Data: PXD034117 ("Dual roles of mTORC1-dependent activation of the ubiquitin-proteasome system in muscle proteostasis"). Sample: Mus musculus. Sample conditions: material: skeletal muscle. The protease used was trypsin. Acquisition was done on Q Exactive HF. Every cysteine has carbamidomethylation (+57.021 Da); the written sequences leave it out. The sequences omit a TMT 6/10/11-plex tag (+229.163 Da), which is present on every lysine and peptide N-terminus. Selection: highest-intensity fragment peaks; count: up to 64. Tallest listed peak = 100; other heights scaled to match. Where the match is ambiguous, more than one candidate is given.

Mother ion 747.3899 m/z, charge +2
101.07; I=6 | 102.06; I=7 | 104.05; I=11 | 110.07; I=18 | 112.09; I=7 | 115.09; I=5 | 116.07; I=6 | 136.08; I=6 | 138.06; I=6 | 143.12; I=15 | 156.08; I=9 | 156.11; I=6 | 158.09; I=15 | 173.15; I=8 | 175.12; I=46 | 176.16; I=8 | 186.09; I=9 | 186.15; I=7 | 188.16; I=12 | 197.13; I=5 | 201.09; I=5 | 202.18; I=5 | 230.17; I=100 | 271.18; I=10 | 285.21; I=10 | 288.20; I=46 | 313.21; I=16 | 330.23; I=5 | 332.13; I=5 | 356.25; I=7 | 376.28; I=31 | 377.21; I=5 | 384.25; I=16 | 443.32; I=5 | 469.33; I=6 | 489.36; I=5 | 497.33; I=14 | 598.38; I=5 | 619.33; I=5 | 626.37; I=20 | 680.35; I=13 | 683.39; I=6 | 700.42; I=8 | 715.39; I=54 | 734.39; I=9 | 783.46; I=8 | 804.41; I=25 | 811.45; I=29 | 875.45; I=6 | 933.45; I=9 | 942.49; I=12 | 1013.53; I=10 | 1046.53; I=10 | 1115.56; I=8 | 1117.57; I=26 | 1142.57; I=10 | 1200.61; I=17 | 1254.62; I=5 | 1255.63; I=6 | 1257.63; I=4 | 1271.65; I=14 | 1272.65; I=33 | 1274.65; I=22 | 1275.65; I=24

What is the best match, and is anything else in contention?
M[+15.9949]ALEGQMAELR
ID confidence: confident

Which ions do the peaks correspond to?
  101.07 imm(Q)
  102.06 imm(E)
  104.05 imm(M)
  112.09 imm(R-NH3)
  158.09 y1-NH3
  175.12 y1
  230.17 whole tag
  271.18 y2-NH3
  288.20 y2
  332.13 internal-MAE
  377.21 b1
  384.25 b2-CH4SO
  497.33 b3-CH4SO
  619.33 y5
  626.37 b4-CH4SO
  683.39 b5-CH4SO
  715.39 p-CH4SO^2
  804.41 y7
  811.45 b6-CH4SO
  875.45 b6
  933.45 y8
  942.49 b7-CH4SO
  1013.53 b8-CH4SO
  1046.53 y9
  1117.57 y10
  1142.57 b9-CH4SO

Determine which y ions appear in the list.
y1, y2, y5, y7, y8, y9 and y10.

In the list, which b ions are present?
b1 and b6.